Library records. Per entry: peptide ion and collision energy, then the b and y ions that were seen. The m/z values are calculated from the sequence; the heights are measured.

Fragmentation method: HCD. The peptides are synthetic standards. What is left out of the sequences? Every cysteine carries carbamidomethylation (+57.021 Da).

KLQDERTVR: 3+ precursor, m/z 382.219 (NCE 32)
175.119: 27 y1 | 266.172: 14 y4++ | 274.187: 5 y2 | 330.693: 83 y5++ | 375.235: 12 y3 |
388.206: 6 y6++ | 452.236: 28 y7++ | 485.272: 5 b4 | 508.778: 100 y8++

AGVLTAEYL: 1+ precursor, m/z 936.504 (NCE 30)
132.102: 12 y1 | 228.134: 100 b3 | 295.165: 46 y2 | 341.218: 32 b4 | 424.208: 4 y3 |
442.266: 40 b5 | 513.303: 33 b6 | 642.346: 33 b7 | 805.409: 8 b8

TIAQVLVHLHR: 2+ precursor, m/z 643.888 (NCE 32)
175.119: 51 y1 | 215.139: 73 b2 | 286.176: 18 b3 | 312.178: 30 y2 | 414.235: 14 b4 |
425.262: 19 y3 | 437.275: 22 y7++ | 501.304: 9 y8++ | 513.303: 11 b5 | 536.822: 56 y9++ |
562.321: 61 y4 | 593.364: 12 y10++ | 661.389: 49 y5 | 774.473: 100 y6 | 862.515: 9 b8 |
873.542: 57 y7 | 1001.600: 25 y8 | 1072.637: 74 y9

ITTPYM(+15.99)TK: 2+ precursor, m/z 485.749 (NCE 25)
147.113: 1 y1 | 215.139: 41 b2 | 248.160: 1 y2 | 328.160: 29 y5++ | 378.683: 38 y6++ |
395.196: 4 y3 | 429.207: 1 y7++ | 558.259: 10 y4 | 655.312: 100 y5 | 756.360: 80 y6 |
857.407: 31 y7

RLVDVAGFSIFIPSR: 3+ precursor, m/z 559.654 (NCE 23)
175.119: 1 y1 | 180.106: 1 y3++ | 310.182: 2 y5++ | 327.700: 3 b6++ | 356.211: 5 b7++ |
359.204: 42 y3 | 366.724: 5 y6++ | 410.240: 3 y7++ | 429.745: 9 b8++ | 472.288: 31 y4 |
473.261: 15 b9++ | 483.774: 2 y8++ | 484.288: 3 b4 | 529.803: 4 b10++ | 583.356: 7 b5 |
603.338: 7 b11++ | 619.356: 100 y5 | 654.393: 13 b6 | 659.880: 2 b12++ | 711.415: 31 b7 |
732.440: 19 y6 | 819.472: 18 y7 | 858.483: 14 b8 | 945.515: 18 b9 | 1023.562: 2 y9 |
1058.599: 13 b10 | 1205.668: 5 b11

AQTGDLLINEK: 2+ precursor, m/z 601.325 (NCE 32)
147.113: 10 y1 | 200.103: 65 b2 | 276.155: 8 y2 | 301.151: 8 b3 | 390.198: 47 y3 |
503.282: 33 y4 | 616.366: 27 y5 | 729.451: 21 y6 | 844.477: 11 y7 | 901.499: 41 y8 |
1002.547: 100 y9

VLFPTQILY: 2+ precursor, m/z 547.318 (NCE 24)
182.081: 89 y1 | 213.160: 29 b2 | 295.165: 39 y2 | 360.228: 10 b3 | 408.249: 4 y3 |
457.281: 6 b4 | 536.308: 2 y4 | 686.387: 36 b6 | 734.408: 22 y6 | 799.471: 100 b7 |
881.477: 18 y7 | 912.555: 52 b8

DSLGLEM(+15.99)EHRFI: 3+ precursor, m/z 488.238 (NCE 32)
132.102: 10 y1 | 203.066: 28 b2 | 279.170: 6 y2 | 286.669: 2 y4++ | 316.150: 1 b3 |
373.172: 2 b4 | 424.708: 10 y6++ | 435.271: 20 y3 | 489.229: 26 y7++ | 545.771: 16 y8++ |
572.330: 25 y4 | 574.282: 100 y9++ | 630.824: 26 y10++ | 674.340: 2 y11++ | 701.373: 13 y5 |
848.408: 9 y6 | 977.451: 7 y7

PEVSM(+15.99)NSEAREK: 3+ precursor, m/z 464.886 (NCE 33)
147.113: 40 y1 | 227.103: 100 b2 | 252.150: 11 y4++ | 276.155: 3 y2 | 316.672: 3 y5++ |
326.171: 34 b3 | 360.188: 22 y6++ | 413.203: 28 b4 | 417.209: 12 y7++ | 432.257: 12 y3 |
490.727: 12 y8++ | 503.294: 90 y4 | 534.243: 49 y9++ | 560.238: 14 b5 | 583.777: 41 y10++ |
632.336: 72 y5 | 648.298: 29 y11++ | 674.281: 9 b6 | 719.368: 53 y6 | 833.411: 31 y7 |
1067.479: 8 y9

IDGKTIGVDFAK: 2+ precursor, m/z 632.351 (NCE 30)
147.113: 26 y1 | 218.150: 18 y2 | 229.118: 13 b2 | 286.140: 5 b3 | 365.218: 31 y3 |
414.235: 10 b4 | 480.245: 18 y4 | 489.785: 8 y9++ | 515.282: 21 b5 | 518.295: 62 y10++ |
575.809: 51 y11++ | 579.314: 5 y5 | 628.366: 10 b6 | 636.335: 64 y6 | 749.419: 46 y7 |
784.456: 5 b8 | 850.467: 100 y8 | 899.483: 13 b9 | 978.562: 5 y9 | 1035.583: 18 y10 |
1046.552: 5 b10 | 1117.589: 5 b11 | 1150.610: 10 y11

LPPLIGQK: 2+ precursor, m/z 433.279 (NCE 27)
147.113: 2 y1 | 211.144: 19 b2 | 308.197: 1 b3 | 328.211: 11 y6++ | 332.193: 5 y3 |
376.737: 100 y7++ | 421.281: 2 b4 | 445.277: 6 y4 | 558.361: 4 y5 | 655.414: 93 y6 |
752.466: 12 y7

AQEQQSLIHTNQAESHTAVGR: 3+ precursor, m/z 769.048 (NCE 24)
175.119: 4 y1 | 200.103: 67 b2 | 232.140: 6 y2 | 320.680: 3 y6++ | 329.146: 20 b3 |
331.209: 4 y3 | 364.196: 7 y7++ | 402.246: 6 y4 | 428.717: 2 y8++ | 457.204: 11 b4 |
464.236: 3 y9++ | 503.294: 9 y5 | 585.263: 11 b5 | 625.810: 3 b11++ | 635.810: 17 y12++ |
640.353: 6 y6 | 672.295: 4 b6 | 689.839: 5 b12++ | 704.340: 52 y13++ | 725.358: 2 b13++ |
727.385: 12 y7 | 760.882: 38 y14++ | 785.379: 4 b7 | 789.879: 7 b14++ | 817.424: 23 y15++ |
856.427: 9 y8 | 860.940: 68 y16++ | 898.463: 6 b8 | 901.924: 5 b16++ | 924.969: 43 y17++ |
927.464: 9 y9 | 952.448: 5 b17++ | 987.967: 5 b18++ | 988.998: 40 y18++ | 1035.522: 8 b9 |
1037.501: 3 b19++ | 1053.520: 100 y19++ | 1055.523: 3 y10 | 1136.569: 3 b10 | 1169.566: 3 y11 |
1250.612: 2 b11 | 1270.613: 4 y12 | 1407.672: 2 y13 | 1578.751: 4 b14

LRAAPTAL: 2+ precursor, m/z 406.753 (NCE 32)
132.102: 100 y1 | 203.139: 34 y2 | 206.637: 3 b4++ | 255.163: 6 b5++ | 270.192: 7 b2 |
305.687: 4 b6++ | 341.230: 6 b3 | 401.239: 2 y4 | 412.267: 67 b4 | 509.319: 2 b5 |
610.367: 70 b6 | 681.404: 53 b7

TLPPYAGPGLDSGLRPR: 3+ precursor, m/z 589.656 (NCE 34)
175.119: 8 y1 | 215.139: 9 b2 | 272.172: 5 y2 | 343.209: 48 y6++ | 534.301: 17 y10++ |
562.812: 37 y11++ | 598.331: 63 y12++ | 679.862: 55 y13++ | 685.410: 14 y6 | 728.389: 100 y14++ |
776.915: 49 y15++ | 800.437: 2 y7 | 1195.654: 2 y12